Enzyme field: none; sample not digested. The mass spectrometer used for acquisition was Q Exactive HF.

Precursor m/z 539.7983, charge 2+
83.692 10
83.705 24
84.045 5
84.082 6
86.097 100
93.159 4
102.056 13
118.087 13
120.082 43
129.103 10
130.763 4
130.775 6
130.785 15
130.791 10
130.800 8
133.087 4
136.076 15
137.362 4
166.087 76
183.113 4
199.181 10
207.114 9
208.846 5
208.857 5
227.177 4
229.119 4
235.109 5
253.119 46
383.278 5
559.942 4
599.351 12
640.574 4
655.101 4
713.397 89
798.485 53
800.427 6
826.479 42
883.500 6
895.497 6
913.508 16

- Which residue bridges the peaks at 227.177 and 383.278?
  The residue mass of arginine (R) is 156.101, which matches the gap of 156.101.

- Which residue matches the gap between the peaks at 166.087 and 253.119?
  The peaks are 87.032 apart, matching serine (S) with residue mass 87.032.

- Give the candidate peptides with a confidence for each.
  ILRTDNISF, very high

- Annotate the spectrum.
  y1	166.087
y2	253.119
b2	227.177
b3	383.278
b5	599.351
b6	713.397
b7	826.479
b8	913.508
y2-H2O	235.109
b8-H2O	895.497
a2	199.181
a7	798.485
Imm-L/I	86.097
Imm-F	120.082

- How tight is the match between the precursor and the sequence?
  Theoretical m/z = 539.7982, thus error = +0.2 ppm.

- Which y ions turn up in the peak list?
  y1 and y2.